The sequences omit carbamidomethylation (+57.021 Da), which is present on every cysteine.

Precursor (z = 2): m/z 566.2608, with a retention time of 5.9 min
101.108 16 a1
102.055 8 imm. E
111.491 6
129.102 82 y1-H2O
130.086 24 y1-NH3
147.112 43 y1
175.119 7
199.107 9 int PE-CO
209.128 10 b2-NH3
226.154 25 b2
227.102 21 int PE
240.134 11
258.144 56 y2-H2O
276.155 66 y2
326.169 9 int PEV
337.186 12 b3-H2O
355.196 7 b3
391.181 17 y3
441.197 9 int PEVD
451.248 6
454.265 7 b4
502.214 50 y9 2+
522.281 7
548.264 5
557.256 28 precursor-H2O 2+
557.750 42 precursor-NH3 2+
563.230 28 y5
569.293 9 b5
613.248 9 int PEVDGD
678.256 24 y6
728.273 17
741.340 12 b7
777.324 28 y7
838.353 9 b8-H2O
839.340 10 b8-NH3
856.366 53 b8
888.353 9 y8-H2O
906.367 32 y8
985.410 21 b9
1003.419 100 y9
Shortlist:
1) KPEVDGDDEK: 0.99
Formula: C46H74N12O21 | Monoisotopic mass: 1130.5091 Da | Error: -1.9 ppm | Share of listed intensity explained: 94% | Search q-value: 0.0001 | Observed mass: 1130.507 Da | Stretches of unproven order: G6-D7

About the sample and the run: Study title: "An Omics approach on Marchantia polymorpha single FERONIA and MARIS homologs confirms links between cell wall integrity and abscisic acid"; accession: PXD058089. The specimen is from Marchantia polymorpha. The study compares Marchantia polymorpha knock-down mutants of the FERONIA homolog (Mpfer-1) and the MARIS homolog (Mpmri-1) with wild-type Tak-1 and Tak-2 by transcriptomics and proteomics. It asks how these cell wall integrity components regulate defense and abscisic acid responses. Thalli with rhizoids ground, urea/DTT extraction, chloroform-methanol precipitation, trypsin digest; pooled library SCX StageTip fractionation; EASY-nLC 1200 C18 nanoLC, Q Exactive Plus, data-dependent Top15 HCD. Sample conditions: run type: fraction series; material: thallus with rhizoids; pooled conditions: Tak-1, Tak-2, Mpfer-1, Mpmri-1; extract: strong cation exchange fractionation; fraction: SCX fraction 5. enzyme=trypsin. Note that the data were acquired on Q Exactive Plus with HCD fragmentation.